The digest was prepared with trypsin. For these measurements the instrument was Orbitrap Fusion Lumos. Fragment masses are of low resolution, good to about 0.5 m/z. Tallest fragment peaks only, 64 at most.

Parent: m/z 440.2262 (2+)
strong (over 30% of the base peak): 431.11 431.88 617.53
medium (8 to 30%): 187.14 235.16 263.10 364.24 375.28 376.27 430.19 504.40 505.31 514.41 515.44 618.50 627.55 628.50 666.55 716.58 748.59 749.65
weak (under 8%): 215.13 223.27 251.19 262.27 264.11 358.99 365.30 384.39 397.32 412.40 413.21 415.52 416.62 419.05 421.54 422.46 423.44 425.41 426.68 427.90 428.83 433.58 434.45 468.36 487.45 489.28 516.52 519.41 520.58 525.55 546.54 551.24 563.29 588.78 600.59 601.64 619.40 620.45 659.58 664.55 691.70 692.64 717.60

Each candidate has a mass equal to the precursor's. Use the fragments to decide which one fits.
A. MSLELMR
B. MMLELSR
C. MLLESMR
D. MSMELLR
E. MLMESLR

Best fit: B
Looking at matched b and y ions, we get 2 for A, 8 for B, 2 for C, 1 for D and 5 for E.

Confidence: 99%
Fragment ions: a2 = 235.16 | y2 = 262.27 | b2 = 263.10 | y3 = 375.28 | parent-H2O 2+ = 431.11 | y4 = 504.40 | y5 = 617.53 | y6 = 748.59 | y6 isotope = 749.65